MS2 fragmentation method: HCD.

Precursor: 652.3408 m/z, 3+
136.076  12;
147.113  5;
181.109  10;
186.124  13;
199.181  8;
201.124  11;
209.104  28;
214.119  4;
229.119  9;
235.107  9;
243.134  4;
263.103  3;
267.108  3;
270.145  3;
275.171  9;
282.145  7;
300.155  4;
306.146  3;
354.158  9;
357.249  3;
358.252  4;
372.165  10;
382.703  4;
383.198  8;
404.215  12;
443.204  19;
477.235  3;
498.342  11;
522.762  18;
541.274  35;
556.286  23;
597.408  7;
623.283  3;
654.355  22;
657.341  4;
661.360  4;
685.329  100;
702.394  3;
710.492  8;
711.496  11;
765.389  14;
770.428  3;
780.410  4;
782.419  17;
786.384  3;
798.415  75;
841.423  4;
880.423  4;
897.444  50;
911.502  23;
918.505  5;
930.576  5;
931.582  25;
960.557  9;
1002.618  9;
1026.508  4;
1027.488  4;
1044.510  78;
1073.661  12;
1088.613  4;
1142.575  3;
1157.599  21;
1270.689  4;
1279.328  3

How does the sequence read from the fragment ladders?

For the precursor at m/z 652.3408 in charge state 3+, the neutral mass is 1954.001 Da.

y series | from C-terminus | start H2O + H+ (19.018):
y1 147.113: +128.095 = K
y? 275.171: +128.058 = maybe Q, or A + G; order not shown
y? 404.215: +129.044 = E
y? 541.274: +137.059 = H
y? 654.355: +113.081 = L/I
y? 782.419: +128.064 = Q
y? 897.444: +115.025 = D
y? 1044.510: +147.066 = F
y? 1157.599: +113.089 = L/I
y? 1270.689: +113.090 = L/I
Subtract the last y ion from the whole peptide (MH+): 684.32 = an unread stretch

b series, read from the N-terminus, beginning at a proton (1.007):
b2 209.104: +208.097 = maybe A + H; order not shown
b3 372.165: +163.061 = Y
b4 443.204: +71.039 = A
b5 556.286: +113.082 = L/I
b6 685.329: +129.043 = E
b7 798.415: +113.086 = L/I
b8 911.502: +113.087 = L/I

These singly charged ions give only part of the sequence: [gap 208.097]YALELLFDQLHE[gap 128.058]K. Each L may be isoleucine.

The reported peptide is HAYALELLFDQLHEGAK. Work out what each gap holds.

Gap 208.097 -> HA (208.096)
Gap 128.058 -> GA (128.059)
Its calculated mass is 1953.995 Da, and the precursor gives 1954.001.

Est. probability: 99%
Assigned peaks: 136.076 [Imm-Y], 147.113 [y1+], 181.109 [a2+], 201.124 [y2-NH3+], 209.104 [b2+], 235.107 [internal-AY], 243.134 [internal-LE], 263.103 [internal-FD], 267.108 [internal-HE], 275.171 [y3+], 306.146 [internal-AYA], 354.158 [b3-H2O+], 372.165 [b3+], 382.703 [y7-H2O++], 383.198 [y7-NH3++], 404.215 [y4+], 443.204 [b4+], 477.235 [internal-YALE], 522.762 [y9++], 541.274 [y5+], 556.286 [b5+], 654.355 [y6+], 657.341 [a6+], 685.329 [b6+], 765.389 [y7-NH3+], 780.410 [b7-H2O+], 782.419 [y7+], 798.415 [b7+], 880.423 [y8-NH3+], 897.444 [y8+], 911.502 [b8+], 1026.508 [y9-H2O+], 1027.488 [y9-NH3+], 1044.510 [y9+], 1157.599 [y10+], 1270.689 [y11+]
Probably co-isolated: EVAAGYLVPLLR/2 at m/z 650.88, with 229.119 [b2+], 300.155 [b3+], 498.342 [y4+], 597.408 [y5+], 710.492 [y6+], 930.576 [y8+]